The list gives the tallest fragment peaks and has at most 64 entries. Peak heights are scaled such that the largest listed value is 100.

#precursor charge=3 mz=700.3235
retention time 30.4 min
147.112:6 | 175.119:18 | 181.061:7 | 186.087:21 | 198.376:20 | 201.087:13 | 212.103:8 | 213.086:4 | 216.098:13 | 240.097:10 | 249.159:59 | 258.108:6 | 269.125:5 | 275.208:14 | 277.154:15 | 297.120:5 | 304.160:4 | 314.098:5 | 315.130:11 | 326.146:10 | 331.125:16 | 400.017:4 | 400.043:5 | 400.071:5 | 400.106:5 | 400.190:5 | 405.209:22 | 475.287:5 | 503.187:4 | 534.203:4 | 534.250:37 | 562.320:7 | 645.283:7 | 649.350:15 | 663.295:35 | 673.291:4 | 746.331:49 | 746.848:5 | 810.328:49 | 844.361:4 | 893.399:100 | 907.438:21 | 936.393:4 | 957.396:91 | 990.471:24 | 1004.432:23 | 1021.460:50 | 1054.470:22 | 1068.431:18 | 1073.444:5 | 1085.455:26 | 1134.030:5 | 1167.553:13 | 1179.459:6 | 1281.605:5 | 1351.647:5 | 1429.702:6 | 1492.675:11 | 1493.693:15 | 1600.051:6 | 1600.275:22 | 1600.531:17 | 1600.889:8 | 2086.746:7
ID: LYSQDPNNLM[+15.9949]EESSAEKK
Probability: 0.99
Mods: oxidation on M10; Chemical formula: C87H139N23O35S; Precursor error: -1.8 ppm; Share of listed intensity explained: 21%; Cleavages seen: 11 of 17; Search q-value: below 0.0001; Observed mass: 2097.949 Da; Order not shown by the fragments: L1-Y2, S3-D5, P6-N7, A15-E16
Assignments:
a2: 249.159
y9-CH4SO: 990.471
y9: 1054.470
y8: 907.438
b2: 277.154
y6: 649.350
y2: 275.208
y10: 1167.553
y13: 1492.675
y5: 562.320
y1: 147.112
y11: 1281.605
y4: 475.287
y13++: 746.848
Probably co-isolated: GGAEQFM[+15.9949]EETER (2+), giving y1 175.119, b3 186.087, y2 304.160, b4 315.130, y3 405.209, y4 534.250, y5 663.295, y6 810.328, y7 957.396, y8 1085.455

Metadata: The sample is from Schistosoma mansoni. Experimental condition: material: esophageal fragment of adult worm; time: adult, 45 days after mouse infection. The sample was digested using trypsin. Instrument = Q Exactive HF.